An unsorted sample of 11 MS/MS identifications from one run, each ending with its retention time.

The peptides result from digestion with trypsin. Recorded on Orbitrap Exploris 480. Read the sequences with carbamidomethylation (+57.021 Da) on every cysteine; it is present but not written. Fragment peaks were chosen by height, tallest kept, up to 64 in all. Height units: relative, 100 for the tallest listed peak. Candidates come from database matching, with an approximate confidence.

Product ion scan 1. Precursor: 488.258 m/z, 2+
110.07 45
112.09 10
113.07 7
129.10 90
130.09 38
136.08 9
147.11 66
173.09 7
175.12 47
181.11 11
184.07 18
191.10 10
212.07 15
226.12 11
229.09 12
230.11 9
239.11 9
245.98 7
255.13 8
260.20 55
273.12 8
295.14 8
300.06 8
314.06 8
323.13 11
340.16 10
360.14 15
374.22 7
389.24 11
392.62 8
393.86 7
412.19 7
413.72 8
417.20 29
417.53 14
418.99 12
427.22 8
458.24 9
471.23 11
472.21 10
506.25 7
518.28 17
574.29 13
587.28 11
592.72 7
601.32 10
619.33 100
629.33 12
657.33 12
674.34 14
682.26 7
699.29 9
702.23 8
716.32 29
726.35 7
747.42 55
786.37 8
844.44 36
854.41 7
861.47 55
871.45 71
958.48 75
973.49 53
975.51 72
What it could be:
#1 NNKTEEIK (prob. 0.99)
Fragment annotation: y1 +K 147.11, y2 +I 260.20, y3 +E 389.24, y4 +E 518.28, y5 +T 619.33, y6 +K 747.42, y6++ 374.22, y7 +N 861.47, b2 +NN 229.09, b4 +KT 458.24, b5 +E 587.28, b6 +E 716.32, y1-H2O 129.10, y1-NH3 130.09, y5-H2O 601.32, y7-NH3 844.44, b2-NH3 212.07, b3-NH3 340.16, b6-NH3 699.29, parent 975.51, internal-TEE 360.14
RT (min): 27.0

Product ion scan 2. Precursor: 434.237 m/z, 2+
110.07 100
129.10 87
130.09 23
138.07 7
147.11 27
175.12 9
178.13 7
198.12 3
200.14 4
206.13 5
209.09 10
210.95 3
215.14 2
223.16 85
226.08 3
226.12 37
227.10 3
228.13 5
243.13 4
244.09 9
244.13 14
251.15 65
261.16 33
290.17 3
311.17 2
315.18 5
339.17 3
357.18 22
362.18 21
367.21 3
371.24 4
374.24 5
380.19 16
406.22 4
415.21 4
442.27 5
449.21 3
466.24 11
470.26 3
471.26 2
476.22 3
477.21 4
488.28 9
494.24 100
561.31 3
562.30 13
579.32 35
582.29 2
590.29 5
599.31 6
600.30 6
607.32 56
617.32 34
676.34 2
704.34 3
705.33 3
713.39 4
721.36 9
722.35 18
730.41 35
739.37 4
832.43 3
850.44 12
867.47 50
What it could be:
#1 HIENINK (prob. 0.99)
Fragment annotation: y1 +K 147.11, y2 +N 261.16, y3 +I 374.24, y4 +N 488.28, y5 +E 617.32, y6 +I 730.41, b2 +HI 251.15, b3 +E 380.19, b4 +N 494.24, b5 +I 607.32, b6 +N 721.36, y1-H2O 129.10, y1-NH3 130.09, y2-NH3 244.13, y4-NH3 471.26, y5-H2O 599.31, y5-NH3 600.30, y6-NH3 713.39, b3-H2O 362.18, b4-H2O 476.22, b4-NH3 477.21, b5-NH3 590.29, b6-NH3 704.34, a2 223.16, a4 466.24, a5 579.32, parent 867.47, internal-NI-CO 200.14, internal-IE-CO 215.14, internal-EN-H2O 226.08, internal-NI 228.13, internal-IE 243.13, internal-EN 244.09, internal-IEN-H2O 339.17, internal-IEN 357.18, internal-IENI 470.26, imm H 110.07
RT (min): 30.2

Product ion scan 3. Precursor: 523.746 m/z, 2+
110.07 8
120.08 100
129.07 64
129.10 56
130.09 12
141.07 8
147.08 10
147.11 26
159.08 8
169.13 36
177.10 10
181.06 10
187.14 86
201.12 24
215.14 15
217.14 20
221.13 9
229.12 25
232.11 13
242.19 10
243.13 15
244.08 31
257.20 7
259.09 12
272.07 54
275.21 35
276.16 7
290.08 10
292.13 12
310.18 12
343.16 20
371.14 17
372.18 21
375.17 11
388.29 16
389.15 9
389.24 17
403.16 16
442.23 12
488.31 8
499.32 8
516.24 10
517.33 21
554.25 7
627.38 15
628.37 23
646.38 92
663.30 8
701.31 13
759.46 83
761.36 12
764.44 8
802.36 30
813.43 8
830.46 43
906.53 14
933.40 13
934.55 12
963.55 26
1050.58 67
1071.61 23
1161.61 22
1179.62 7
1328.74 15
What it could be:
#1 LMTFDEYK (prob. 0.99)
Fragment annotation: y1 +K 147.11, y2 +Y 310.18, y4 +DE 554.25, y5 +F 701.31, y6 +T 802.36, y7 +M 933.40, y1-H2O 129.10, y1-NH3 130.09, a2 217.14, imm F 120.08
Looks chimeric with: ECVESGFIEEIKK (3+), giving y2 275.21, b2 290.08, y3 388.29, b3 389.15, y4 517.33, y5 646.38, y6 759.46, y7 906.53, y8 963.55, y9 1050.58, y10 1179.62
RT (min): 55.2

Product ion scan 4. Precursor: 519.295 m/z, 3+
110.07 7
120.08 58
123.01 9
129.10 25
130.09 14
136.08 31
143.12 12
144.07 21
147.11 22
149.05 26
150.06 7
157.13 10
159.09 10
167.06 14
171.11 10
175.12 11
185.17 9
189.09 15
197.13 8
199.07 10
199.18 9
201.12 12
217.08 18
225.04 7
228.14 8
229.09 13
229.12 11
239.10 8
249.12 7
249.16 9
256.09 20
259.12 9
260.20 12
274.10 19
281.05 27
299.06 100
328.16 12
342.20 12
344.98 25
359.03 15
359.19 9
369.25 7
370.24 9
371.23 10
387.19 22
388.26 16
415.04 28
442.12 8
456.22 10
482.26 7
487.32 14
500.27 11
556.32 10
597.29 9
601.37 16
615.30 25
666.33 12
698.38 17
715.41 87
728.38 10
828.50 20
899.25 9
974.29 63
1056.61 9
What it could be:
#1 DTGLIDLINNVQLK (prob. 0.99)
Fragment annotation: y1 +K 147.11, y2 +L 260.20, y3 +Q 388.26, y4 +V 487.32, y5 +N 601.37, y6 +N 715.41, y7 +I 828.50, y9 +DL 1056.61, b2 +DT 217.08, b3 +G 274.10, b4 +L 387.19, b5 +I 500.27, b6 +D 615.30, b7 +L 728.38, y1-H2O 129.10, y1-NH3 130.09, y3-H2O 370.24, y3-NH3 371.23, y6-NH3 698.38, b2-H2O 199.07, b3-H2O 256.09, b5-H2O 482.26, b6-H2O 597.29, a2 189.09, a4 359.19, internal-NNV 328.16, internal-LID 342.20, internal-NNVQ 456.22
RT (min): 73.9

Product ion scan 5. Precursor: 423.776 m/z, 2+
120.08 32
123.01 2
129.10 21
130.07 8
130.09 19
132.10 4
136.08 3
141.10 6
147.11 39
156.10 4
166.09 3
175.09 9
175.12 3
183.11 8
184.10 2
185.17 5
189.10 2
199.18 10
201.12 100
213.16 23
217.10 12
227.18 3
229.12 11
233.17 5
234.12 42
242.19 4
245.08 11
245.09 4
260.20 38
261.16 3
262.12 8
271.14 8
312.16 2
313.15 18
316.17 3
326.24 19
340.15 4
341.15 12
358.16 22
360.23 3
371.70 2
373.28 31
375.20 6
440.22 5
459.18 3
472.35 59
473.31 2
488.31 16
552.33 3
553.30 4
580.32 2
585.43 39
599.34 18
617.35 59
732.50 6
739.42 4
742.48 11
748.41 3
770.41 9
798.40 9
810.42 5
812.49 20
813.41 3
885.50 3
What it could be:
#1 NFIVLIK (prob. 0.99)
Fragment annotation: y1 +K 147.11, y2 +I 260.20, y3 +L 373.28, y4 +V 472.35, y5 +I 585.43, y6 +F 732.50, b2 +NF 262.12, b3 +I 375.20, y1-H2O 129.10, y1-NH3 130.09, y2-H2O 242.19, b2-NH3 245.09, a2 234.12, internal-IVL 326.24, internal-FIV 360.23, internal-FIVL 473.31, imm F 120.08
RT (min): 63.8

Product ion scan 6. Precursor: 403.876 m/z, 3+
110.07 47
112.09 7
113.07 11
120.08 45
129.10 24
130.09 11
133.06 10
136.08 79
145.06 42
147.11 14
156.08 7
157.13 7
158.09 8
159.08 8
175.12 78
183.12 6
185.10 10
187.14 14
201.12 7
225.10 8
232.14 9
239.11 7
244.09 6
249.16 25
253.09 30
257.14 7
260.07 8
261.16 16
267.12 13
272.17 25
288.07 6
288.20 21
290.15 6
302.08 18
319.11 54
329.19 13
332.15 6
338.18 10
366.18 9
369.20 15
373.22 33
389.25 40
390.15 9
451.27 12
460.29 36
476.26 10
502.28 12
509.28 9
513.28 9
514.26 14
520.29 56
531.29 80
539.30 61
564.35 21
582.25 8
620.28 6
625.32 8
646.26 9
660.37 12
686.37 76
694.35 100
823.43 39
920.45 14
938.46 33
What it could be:
#1 GTIDHFGLHGR (prob. 0.99)
Fragment annotation: y1 +R 175.12, y2 +G 232.14, y3 +H 369.20, y3++ 185.10, y5 +GL 539.30, y6 +F 686.37, y7 +H 823.43, y8 +D 938.46, b2 +GT 159.08, y1-NH3 158.09, y8-H2O 920.45, internal-IDH 366.18, imm H 110.07, imm R-NH3 112.09, imm F 120.08
RT (min): 44.5

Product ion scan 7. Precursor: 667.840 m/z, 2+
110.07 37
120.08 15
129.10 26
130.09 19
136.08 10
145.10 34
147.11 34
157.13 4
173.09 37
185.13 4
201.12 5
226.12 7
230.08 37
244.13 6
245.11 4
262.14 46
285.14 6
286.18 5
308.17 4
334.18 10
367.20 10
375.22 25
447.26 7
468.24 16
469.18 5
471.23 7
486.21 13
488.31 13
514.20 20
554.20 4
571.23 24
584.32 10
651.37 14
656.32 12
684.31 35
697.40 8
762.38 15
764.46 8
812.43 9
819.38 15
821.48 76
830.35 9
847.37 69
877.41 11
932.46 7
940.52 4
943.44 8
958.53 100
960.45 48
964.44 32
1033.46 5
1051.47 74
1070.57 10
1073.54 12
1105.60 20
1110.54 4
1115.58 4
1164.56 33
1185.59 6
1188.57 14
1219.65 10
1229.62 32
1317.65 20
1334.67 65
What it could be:
#1 DNFHGLYLLDK (prob. 0.99)
Fragment annotation: y1 +K 147.11, y2 +D 262.14, y3 +L 375.22, y4 +L 488.31, y5 +Y 651.37, y6 +L 764.46, y7 +G 821.48, y8 +H 958.53, y9 +F 1105.60, y10 +N 1219.65, b2 +DN 230.08, b4 +FH 514.20, b5 +G 571.23, b6 +L 684.31, b7 +Y 847.37, b8 +L 960.45, b9 +L 1073.54, b10 +D 1188.57, y1-H2O 129.10, y1-NH3 130.09, y2-H2O 244.13, y2-NH3 245.11, y8-H2O 940.52, b5-NH3 554.20, b7-NH3 830.35, b8-NH3 943.44, a4 486.21, a6 656.32, a7 819.38, a8 932.46, parent 1334.67, internal-FH 285.14, internal-HGL 308.17, internal-GLY 334.18, internal-GLYL 447.26, internal-HGLY 471.23, imm H 110.07, imm F 120.08, imm Y 136.08
RT (min): 61.5

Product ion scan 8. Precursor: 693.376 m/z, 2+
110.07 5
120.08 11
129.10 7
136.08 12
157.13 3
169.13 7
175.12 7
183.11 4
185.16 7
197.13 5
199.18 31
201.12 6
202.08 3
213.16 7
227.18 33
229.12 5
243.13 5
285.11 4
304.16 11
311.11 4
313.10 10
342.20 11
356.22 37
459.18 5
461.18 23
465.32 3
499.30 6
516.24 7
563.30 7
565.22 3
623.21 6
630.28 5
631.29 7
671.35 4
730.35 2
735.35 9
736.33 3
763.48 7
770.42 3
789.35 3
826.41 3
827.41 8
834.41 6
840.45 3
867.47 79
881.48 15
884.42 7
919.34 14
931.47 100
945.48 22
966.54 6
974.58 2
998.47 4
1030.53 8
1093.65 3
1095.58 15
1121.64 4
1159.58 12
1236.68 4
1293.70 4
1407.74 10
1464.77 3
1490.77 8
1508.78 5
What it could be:
#1 IIEVPVGDAM[Oxidation]IGR (prob. 0.99)
Fragment annotation: y1 +R 175.12, y5 563.30, y7 +GD 735.35, y8 +V 834.41, y9 +P 931.47, y10 +V 1030.53, y11 +E 1159.58, b2 +II 227.18, b3 +E 356.22, y5-CH4SO 499.30, y7-CH4SO 671.35, y8-CH4SO 770.42, y9-CH4SO 867.47, y10-CH4SO 966.54, y11-CH4SO 1095.58, a2 199.18, internal-IEV 342.20
RT (min): 59.8

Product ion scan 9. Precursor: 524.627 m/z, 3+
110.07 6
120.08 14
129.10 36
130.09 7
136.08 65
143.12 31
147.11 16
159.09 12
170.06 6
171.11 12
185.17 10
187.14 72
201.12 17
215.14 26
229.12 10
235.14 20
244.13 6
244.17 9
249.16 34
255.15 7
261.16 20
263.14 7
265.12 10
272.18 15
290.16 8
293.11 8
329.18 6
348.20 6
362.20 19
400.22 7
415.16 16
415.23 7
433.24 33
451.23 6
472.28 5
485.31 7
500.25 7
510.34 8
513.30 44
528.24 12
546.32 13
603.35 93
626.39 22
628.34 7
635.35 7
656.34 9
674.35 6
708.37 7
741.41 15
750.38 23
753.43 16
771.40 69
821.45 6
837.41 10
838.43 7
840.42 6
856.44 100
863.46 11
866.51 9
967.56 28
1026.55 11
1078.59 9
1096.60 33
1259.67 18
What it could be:
#1 KAEALLDDIGIATNK (prob. 0.99)
Fragment annotation: y1 +K 147.11, y2 +N 261.16, y3 +T 362.20, y4 +A 433.24, y5 +I 546.32, y6 +G 603.35, b3 +KAE 329.18, b4 +A 400.22, b5 +L 513.30, b6 +L 626.39, b7 +D 741.41, b8 +D 856.44, b10 +IG 1026.55, y1-H2O 129.10, y1-NH3 130.09, y2-NH3 244.13, y4-H2O 415.23, b8-H2O 838.43, a5 485.31
RT (min): 59.2

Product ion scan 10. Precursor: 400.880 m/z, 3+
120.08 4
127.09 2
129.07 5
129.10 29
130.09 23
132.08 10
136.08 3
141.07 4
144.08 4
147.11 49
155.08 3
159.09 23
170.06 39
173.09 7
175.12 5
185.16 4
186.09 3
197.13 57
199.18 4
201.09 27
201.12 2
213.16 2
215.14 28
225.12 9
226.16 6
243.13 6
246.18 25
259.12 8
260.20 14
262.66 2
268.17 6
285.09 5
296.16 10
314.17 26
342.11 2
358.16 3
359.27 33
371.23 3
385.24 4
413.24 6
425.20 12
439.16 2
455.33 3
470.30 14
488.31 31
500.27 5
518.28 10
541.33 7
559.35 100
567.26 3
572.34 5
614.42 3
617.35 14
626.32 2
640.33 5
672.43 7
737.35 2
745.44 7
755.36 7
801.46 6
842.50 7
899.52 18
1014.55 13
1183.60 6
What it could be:
#1 WDGPKVEELK (prob. 0.99)
Fragment annotation: y1 +K 147.11, y2 +L 260.20, y4 +EE 518.28, y5 +V 617.35, y6 +K 745.44, y7 +P 842.50, y8 +G 899.52, y9 +D 1014.55, y1-H2O 129.10, y1-NH3 130.09, y3-H2O 371.23, y4-H2O 500.27, y7-NH3++ 413.24, b5-NH3 567.26, internal-VEE 358.16, imm W 159.09
RT (min): 50.6

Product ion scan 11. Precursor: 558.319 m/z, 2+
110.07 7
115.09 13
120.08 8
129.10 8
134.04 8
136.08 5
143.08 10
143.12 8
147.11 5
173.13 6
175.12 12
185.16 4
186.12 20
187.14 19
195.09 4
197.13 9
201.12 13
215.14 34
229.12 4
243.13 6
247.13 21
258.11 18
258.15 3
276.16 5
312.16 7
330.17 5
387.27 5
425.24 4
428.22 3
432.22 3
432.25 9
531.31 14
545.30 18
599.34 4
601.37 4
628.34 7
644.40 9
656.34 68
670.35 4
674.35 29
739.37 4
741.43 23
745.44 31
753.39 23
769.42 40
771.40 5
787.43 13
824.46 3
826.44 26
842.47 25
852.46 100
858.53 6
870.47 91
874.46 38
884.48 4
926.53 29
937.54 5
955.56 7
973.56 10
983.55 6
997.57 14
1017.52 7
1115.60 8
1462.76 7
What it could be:
#1 AADITLVGVEK (prob. 0.99)
Fragment annotation: y1 +K 147.11, y2 +E 276.16, y4 +GV 432.25, y5 +V 531.31, y6 +L 644.40, y7 +T 745.44, y8 +I 858.53, y9 +D 973.56, b2 +AA 143.08, b3 +D 258.11, y1-H2O 129.10, y2-H2O 258.15, y9-H2O 955.56, a2 115.09
Looks chimeric with: ELSLELQER (2+), giving y1 175.12, b2 243.13, b3 330.17, y3 432.22, y4 545.30, y5 674.35, y6 787.43, y7 874.46
RT (min): 55.8